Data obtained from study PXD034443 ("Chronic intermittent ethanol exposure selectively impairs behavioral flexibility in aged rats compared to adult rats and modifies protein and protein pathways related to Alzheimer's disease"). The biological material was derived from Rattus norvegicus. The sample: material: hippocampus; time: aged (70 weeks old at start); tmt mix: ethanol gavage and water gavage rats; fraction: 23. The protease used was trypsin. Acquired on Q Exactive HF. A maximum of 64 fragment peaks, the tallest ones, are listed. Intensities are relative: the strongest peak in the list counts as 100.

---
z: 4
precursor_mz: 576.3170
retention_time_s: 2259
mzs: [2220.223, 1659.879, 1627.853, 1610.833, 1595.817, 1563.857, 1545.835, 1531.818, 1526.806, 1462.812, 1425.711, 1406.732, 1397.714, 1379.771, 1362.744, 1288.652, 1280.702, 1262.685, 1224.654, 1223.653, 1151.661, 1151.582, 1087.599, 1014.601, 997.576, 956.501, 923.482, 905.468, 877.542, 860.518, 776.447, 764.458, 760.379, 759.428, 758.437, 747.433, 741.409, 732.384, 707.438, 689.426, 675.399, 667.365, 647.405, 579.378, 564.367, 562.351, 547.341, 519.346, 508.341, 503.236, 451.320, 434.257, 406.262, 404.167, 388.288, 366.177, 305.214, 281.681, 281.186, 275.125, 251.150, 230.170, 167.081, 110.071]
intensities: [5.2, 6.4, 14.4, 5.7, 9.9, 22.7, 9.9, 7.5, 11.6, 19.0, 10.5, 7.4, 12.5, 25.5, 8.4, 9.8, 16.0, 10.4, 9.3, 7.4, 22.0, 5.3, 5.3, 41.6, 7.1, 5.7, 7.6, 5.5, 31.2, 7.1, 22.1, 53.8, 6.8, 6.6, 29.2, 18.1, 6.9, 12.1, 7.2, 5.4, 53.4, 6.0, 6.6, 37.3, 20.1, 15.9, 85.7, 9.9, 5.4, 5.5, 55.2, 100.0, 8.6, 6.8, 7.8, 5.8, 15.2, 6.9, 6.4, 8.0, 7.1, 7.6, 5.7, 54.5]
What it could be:
* [+304.2071]-ELQTM[+15.9949]VEHHLGQQK[+304.2071]	0.99
Formula: C87[13C]14H166N24[15N]4O30S
Monoisotopic mass: 2301.2396 Da
Error: -0.3 ppm
Backbone bonds with an ion: 13 of 13
Protein match: Protein phosphatase 1 regulatory subunit 1A (Ppp1r1a, P19103)
Protein positions: 83-96
Protein's organism: Rattus norvegicus
Measured neutral mass: 2301.239 Da
Residues the ladder does not order: none
Annotated peaks:
imm H 110.071
int HL 251.150
int HH 275.125
y_2-NH3++ 281.681
whole tag 305.214
int VEH 366.177
int EHH 404.167
a_1 406.262
b_1 434.257
y_1 451.320
int VEHH 503.236
a_2 519.346
b_2 547.341
y_2-NH3 562.351
y_2 579.378
a_3 647.405
b_3 675.399
y_3-H2O 689.426
y_3 707.438
y_4-NH3 747.433
b_4-H2O 758.437
y_4 764.458
b_4 776.447
y_5-NH3 860.518
y_5 877.542
b_5-H2O 905.468
b_5 923.482
y_6-NH3 997.576
y_6 1014.601
b_7-CH4SO 1087.599
y_7 1151.661
b_8-CH4SO 1224.654
y_8-H2O 1262.685
y_8 1280.702
b_8 1288.652
y_9-NH3 1362.744
y_9 1379.771
a_9 1397.714
b_9 1425.711
y_10-CH4SO 1462.812
y_10 1526.806
b_11-CH4SO 1531.818
y_11-CH4SO 1563.857
b_11 1595.817
y_11-NH3 1610.833
y_11 1627.853
b_12-CH4SO 1659.879